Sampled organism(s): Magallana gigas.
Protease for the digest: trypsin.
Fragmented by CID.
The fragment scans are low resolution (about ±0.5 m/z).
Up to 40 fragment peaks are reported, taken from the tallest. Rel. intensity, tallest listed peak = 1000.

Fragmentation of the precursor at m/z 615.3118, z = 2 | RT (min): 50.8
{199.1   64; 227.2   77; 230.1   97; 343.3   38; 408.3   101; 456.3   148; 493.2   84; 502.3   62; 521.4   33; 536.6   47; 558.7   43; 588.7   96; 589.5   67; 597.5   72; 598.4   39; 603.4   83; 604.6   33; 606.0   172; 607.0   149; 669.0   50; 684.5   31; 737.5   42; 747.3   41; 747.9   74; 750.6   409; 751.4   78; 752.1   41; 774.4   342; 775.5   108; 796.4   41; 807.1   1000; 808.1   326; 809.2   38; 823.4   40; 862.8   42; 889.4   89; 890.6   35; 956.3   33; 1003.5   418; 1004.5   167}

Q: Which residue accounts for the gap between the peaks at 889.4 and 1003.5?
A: The gap amounts to 114.1; the matching residue is asparagine (N) at residue mass 114.0.

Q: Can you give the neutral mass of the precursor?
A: Evaluating 2 × (m/z − 1.00728) gives 1228.609 Da.

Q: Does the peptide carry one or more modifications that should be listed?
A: Yes. Modification list: carbamidomethylation on C9.

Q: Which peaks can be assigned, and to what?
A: 199.1 a2; 227.2 b2; 456.3 b4; 493.2 y4; 502.3 y9 2+; 558.7 y10 2+; 606.0 prec-H2O 2+; 737.5 b7; 774.4 y7; 775.5 y7 13C; 889.4 y8; 890.6 y8 13C; 1003.5 y9; 1004.5 y9 13C

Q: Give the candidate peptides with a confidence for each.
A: IINDPALDC[Carbamidomethyl]AK
Certainty: 99%
Other candidates: none close

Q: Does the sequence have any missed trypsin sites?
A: It has none.

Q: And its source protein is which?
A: NADAR domain-containing protein (A0A8W8JEP3), residues 122 to 132 (shared; other genes: 2).